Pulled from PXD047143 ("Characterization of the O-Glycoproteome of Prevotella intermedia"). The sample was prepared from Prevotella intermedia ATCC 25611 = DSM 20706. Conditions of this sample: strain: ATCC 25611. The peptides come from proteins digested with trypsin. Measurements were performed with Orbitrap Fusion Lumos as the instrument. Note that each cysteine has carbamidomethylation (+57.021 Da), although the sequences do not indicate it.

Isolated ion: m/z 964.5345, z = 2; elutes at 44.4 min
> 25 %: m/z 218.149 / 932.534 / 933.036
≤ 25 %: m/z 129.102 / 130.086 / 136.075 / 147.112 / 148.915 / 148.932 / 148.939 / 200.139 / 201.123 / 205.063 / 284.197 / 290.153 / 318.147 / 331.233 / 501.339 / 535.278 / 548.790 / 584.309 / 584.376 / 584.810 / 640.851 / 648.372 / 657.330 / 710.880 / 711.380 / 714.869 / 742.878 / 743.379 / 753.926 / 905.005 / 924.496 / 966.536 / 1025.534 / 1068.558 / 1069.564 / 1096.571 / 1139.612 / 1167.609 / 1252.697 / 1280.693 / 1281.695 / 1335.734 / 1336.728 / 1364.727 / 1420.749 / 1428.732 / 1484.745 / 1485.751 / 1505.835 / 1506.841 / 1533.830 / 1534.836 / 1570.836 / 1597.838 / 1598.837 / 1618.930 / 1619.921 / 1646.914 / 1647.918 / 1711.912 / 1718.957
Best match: VTGQDRPGLTAAIM[Oxidation]GILAK
Estimated probability: 99%
Molecular formula: C83H146N24O26S | Calculated monoisotopic mass: 1927.0561 Da | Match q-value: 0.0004 | Order taken from the database: V1-T2, G3-R6, P7-L9
Fragment ions:
- 147.112: y1
- 218.149: y2
- 331.233: y3
- 501.339: y5
- 648.372: y6
- 201.123: b2
- 657.330: b6
- 924.496: b9
- 1025.534: b10
- 1096.571: b11
- 548.790: b11²⁺
- 1167.609: b12
- 584.309: b12²⁺
- 1280.693: b13
- 640.851: b13²⁺
- 1484.745: b15
- 742.878: b15²⁺
- 1597.838: b16
- 129.102: y1-H2O
- 130.086: y1-NH3
- 200.139: y2-H2O
- 584.376: y6-CH4SO
- 1420.749: b15-CH4SO
- 1533.830: b16-CH4SO
- 1646.914: b17-CH4SO
- 1139.612: a12
- 1252.697: a13
- 932.534: prec-CH4SO²⁺
- 284.197: internal-GIL
- 318.147: internal-IM[Oxidation]G
- 584.810: b12²⁺+i
- 743.379: b15²⁺+i
- 933.036: prec-CH4SO²⁺+i
- 1281.695: b13+i
- 1485.751: b15+i
- 1534.836: b16-CH4SO+i
- 1598.837: b16+i
- 1647.918: b17-CH4SO+i